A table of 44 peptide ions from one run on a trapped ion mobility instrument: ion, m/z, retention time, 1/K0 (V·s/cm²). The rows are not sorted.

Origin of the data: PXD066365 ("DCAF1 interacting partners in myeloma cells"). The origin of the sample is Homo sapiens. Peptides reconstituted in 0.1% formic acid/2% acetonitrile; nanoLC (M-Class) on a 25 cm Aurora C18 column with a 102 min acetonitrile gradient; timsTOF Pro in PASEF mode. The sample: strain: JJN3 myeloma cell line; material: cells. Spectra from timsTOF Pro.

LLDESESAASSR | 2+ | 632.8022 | 40.3 min | 0.903
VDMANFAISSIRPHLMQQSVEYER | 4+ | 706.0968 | 93.3 min | 0.913
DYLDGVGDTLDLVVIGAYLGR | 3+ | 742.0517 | 118.8 min | 1.007
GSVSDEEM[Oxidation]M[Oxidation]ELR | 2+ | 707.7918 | 43.6 min | 0.943
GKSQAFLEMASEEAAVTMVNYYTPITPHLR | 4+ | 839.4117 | 107.2 min | 1.038
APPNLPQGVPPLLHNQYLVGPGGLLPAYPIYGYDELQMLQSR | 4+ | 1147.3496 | 113.6 min | 1.046
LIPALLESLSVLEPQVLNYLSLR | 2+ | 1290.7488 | 119.0 min | 1.364
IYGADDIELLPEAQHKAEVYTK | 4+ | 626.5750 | 82.8 min | 0.902
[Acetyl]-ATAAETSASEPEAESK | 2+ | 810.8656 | 47.6 min | 1.101
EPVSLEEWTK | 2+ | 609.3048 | 72.0 min | 0.882
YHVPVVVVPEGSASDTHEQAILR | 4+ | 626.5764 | 76.3 min | 0.894
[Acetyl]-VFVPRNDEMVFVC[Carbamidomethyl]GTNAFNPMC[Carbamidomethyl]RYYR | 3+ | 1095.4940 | 103.5 min | 1.044
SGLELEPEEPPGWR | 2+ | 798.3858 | 83.4 min | 1.010
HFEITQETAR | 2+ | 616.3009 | 40.6 min | 0.908
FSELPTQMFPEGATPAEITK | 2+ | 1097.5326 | 95.6 min | 1.240
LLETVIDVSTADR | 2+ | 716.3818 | 81.7 min | 0.976
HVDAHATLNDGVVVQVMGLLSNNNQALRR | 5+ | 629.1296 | 99.5 min | 0.907
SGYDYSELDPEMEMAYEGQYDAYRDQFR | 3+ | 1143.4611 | 99.5 min | 1.085
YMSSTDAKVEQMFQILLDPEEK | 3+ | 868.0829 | 109.8 min | 0.978
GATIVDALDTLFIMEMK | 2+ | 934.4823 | 118.9 min | 1.223
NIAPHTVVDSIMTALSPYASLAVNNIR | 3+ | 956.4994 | 114.4 min | 1.013
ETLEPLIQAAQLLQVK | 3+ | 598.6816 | 109.9 min | 0.911
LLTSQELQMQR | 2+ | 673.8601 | 59.6 min | 0.941
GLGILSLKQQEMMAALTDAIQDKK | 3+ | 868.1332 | 102.1 min | 1.115
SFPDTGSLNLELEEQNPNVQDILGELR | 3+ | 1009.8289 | 110.4 min | 1.031
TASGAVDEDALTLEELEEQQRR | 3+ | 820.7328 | 82.6 min | 0.987
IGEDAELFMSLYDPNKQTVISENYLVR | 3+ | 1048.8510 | 106.8 min | 1.059
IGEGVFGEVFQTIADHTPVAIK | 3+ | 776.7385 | 112.4 min | 0.938
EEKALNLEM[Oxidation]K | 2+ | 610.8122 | 72.2 min | 0.928
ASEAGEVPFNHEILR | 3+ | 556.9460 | 65.4 min | 0.804
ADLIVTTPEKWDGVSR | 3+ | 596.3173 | 76.3 min | 0.843
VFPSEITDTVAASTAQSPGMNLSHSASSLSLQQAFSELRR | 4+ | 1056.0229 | 103.4 min | 1.198
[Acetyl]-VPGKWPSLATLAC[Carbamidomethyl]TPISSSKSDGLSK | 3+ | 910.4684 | 99.3 min | 1.107
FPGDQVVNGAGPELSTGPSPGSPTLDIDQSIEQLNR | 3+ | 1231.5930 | 103.4 min | 1.119
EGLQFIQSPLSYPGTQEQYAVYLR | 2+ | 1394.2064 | 106.0 min | 1.397
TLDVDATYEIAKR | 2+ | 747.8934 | 62.5 min | 1.051
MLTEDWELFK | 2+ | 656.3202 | 95.8 min | 0.972
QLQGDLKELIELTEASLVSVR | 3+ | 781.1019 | 114.4 min | 1.035
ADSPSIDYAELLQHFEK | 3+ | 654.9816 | 97.7 min | 0.935
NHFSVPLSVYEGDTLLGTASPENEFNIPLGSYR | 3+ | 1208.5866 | 108.1 min | 1.133
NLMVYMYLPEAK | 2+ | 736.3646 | 97.0 min | 1.026
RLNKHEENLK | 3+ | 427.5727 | 11.0 min | 0.765
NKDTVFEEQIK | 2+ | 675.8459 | 46.1 min | 0.947
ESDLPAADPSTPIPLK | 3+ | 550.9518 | 79.4 min | 0.828